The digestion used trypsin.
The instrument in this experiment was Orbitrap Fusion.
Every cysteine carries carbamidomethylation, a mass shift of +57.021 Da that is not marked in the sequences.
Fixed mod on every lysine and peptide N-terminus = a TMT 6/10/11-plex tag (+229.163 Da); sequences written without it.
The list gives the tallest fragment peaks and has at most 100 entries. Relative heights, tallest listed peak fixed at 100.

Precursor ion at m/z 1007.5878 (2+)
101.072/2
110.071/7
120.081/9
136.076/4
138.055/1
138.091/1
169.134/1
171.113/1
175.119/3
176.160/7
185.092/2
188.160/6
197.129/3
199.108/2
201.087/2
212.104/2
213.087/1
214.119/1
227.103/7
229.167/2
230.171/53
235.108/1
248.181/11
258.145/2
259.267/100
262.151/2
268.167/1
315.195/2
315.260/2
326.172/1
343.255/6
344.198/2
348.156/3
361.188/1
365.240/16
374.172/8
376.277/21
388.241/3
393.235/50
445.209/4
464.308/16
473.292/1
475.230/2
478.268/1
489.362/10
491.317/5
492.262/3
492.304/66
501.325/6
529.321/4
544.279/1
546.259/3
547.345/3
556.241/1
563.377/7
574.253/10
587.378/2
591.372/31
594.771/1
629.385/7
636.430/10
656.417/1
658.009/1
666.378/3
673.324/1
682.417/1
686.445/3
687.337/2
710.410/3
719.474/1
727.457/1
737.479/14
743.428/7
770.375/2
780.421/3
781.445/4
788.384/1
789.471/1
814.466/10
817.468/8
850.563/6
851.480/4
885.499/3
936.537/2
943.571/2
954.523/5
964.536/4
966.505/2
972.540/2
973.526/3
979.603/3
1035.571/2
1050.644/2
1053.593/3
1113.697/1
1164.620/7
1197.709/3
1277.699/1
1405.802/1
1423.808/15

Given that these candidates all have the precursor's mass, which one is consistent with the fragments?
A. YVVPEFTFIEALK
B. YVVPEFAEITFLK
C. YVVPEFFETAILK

Answer: B

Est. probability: 0.99
Fragment matches: 492.30 = b2 | 230.17 = intact tag | 393.24 = b1 | 591.37 = b3 | 376.28 = y1 | 365.24 = a1 | 464.31 = a2 | 1423.81 = y10 | 737.48 = y4 | 489.36 = y2 | 574.25 = internal-PEFAE | 636.43 = y3 | 120.08 = imm(F) | 817.47 = b5 | 374.17 = internal-PEF | 563.38 = a3 | 1164.62 = b8 | 227.10 = internal-PE | 850.56 = y5 | 445.21 = internal-PEFA | 964.54 = b6 | 136.08 = imm(Y) | 979.60 = y6 | 1197.71 = y8 | 197.13 = internal-VP | 348.16 = internal-EFA | 199.11 = internal-PE-CO | 687.34 = internal-PEFAEI | 1035.57 = b7 | 1050.64 = y7 | 936.54 = a6 | 201.09 = internal-AE | 326.17 = internal-VPE | 789.47 = a5 | 1405.80 = y10-H2O | 719.47 = y4-H2O | 1277.70 = b9 | 169.13 = internal-VP-CO